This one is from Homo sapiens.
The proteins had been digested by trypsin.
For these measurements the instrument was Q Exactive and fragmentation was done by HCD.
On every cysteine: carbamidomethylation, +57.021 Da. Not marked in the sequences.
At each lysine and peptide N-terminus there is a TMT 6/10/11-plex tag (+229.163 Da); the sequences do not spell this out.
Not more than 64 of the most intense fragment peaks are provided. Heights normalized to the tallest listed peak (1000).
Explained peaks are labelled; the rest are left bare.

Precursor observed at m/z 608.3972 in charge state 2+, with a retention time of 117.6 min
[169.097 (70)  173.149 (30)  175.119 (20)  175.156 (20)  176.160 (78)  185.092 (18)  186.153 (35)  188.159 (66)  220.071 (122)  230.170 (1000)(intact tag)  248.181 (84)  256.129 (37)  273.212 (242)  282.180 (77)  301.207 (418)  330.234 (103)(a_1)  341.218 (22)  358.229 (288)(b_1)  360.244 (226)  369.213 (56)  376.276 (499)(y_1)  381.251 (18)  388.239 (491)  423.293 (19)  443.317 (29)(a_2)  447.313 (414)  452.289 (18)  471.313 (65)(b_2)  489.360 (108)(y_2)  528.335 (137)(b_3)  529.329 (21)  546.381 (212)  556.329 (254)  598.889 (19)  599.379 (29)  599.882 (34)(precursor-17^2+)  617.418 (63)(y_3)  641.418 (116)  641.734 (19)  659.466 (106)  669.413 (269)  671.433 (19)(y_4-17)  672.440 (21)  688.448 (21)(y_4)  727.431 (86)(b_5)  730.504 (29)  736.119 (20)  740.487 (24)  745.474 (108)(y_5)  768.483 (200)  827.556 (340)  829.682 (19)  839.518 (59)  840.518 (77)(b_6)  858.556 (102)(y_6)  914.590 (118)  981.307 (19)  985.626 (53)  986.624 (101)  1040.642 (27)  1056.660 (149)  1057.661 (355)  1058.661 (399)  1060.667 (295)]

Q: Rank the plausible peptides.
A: QIGAQLK, probability 95%
Looks chimeric with: ASPALVAK, 2+, precursor 607.90. Ions: 388.24 = b_2, 447.31 = y_2, 546.38 = y_3, 556.33 = b_4, 659.47 = y_4, 669.41 = b_5, 730.50 = y_5, 768.48 = b_6, 827.56 = y_6, 839.52 = b_7, 914.59 = y_7